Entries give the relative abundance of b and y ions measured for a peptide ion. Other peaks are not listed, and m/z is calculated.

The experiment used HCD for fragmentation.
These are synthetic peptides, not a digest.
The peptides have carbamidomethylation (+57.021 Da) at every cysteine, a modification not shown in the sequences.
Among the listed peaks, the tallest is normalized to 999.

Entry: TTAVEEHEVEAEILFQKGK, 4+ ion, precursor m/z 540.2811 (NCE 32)
147.113 140 y1
203.103 330 b2
204.134 80 y2
304.182 120 y5^2
332.229 240 y3
360.724 210 y6^2
417.266 120 y7^2
460.288 200 y4
502.251 40 b5
552.958 50 y14^3
563.257 60 b10^2
607.356 999 y5
628.995 180 y16^3
652.330 60 b17^3
652.674 270 y17^3
720.440 849 y6
764.412 160 y13^2
833.524 150 y7
893.455 270 y15^2
962.567 60 y8
1033.604 50 y9
1162.647 50 y10

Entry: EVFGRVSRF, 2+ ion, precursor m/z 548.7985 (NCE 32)
166.086 272 y1
229.118 363 b2
361.209 182 y6^2
409.219 182 y3
434.743 182 y7^2
466.259 999 b8^2
484.277 908 y8^2
508.288 363 y4
589.309 91 b5

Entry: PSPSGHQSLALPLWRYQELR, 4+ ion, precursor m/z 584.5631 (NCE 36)
175.119 270 y1
185.092 370 b2
288.203 440 y2
346.162 60 b7^2
389.678 40 b8^2
420.900 30 y9^3
525.778 80 y7^2
545.304 40 y4
563.257 40 b6
582.320 80 y8^2
630.846 569 y9^2
637.351 110 y15^3
685.369 110 y17^3
687.388 220 y10^2
708.367 100 y5
717.720 230 y18^3
722.907 470 y11^2
746.731 140 y19^3
779.449 300 y12^2
822.965 999 y13^2
886.994 679 y14^2
955.523 100 y15^2
962.469 40 b10
984.034 140 y16^2
1027.550 120 y17^2
1260.685 40 y9

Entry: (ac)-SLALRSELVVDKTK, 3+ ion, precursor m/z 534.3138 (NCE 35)
147.113 310 y1
243.134 140 b2
248.160 310 y2
295.679 80 y5^2
314.171 140 b3
335.698 30 b6^2
345.213 60 y6^2
376.255 290 y3
491.282 410 y4
506.295 40 b9^2
583.356 60 b5
587.843 90 y10^2
590.351 729 y5
644.385 519 y11^2
670.388 260 b6
679.904 999 y12^2
689.419 260 y6
727.914 40 b13^2
736.446 270 y13^2
799.431 559 b7
802.503 60 y7
912.515 480 b8
1011.583 90 b9
1018.578 40 y9

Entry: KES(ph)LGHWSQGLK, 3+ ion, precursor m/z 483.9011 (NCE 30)
147.113 539 y1
258.145 130 b2
260.197 70 y2
317.218 190 y3
359.698 50 y6^2
366.657 220 b6^2
428.227 260 y7^2
445.277 60 y4
456.738 150 y8^2
459.697 30 b7^2
503.213 70 b8^2
513.280 140 y9^2
532.309 779 y5
567.242 50 b9^2
595.249 40 b5
595.753 250 b10^2
596.779 90 y10^2
652.295 110 b11^2
661.300 70 y11^2
718.388 999 y6
732.308 170 b6
855.447 50 y7
912.469 70 y8

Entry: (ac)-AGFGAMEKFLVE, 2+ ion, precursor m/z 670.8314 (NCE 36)
148.060 709 y1
171.076 100 b2
247.129 599 y2
318.145 529 b3
375.166 999 b4
417.694 80 b8^2
446.203 879 b5
507.281 20 y4
577.244 260 b6
635.376 100 y5
706.286 170 b7
764.419 50 y6
834.381 70 b8
895.459 50 y7
966.496 20 y8
981.450 839 b9
1023.518 100 y9
1094.534 260 b10

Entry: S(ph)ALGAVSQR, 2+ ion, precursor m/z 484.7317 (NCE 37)
175.119 120 y1
239.043 50 b2
303.178 30 y2
352.127 60 b3
390.210 180 y3
489.278 170 y4
560.315 160 y5
617.337 999 y6
730.421 100 y7
801.458 20 y8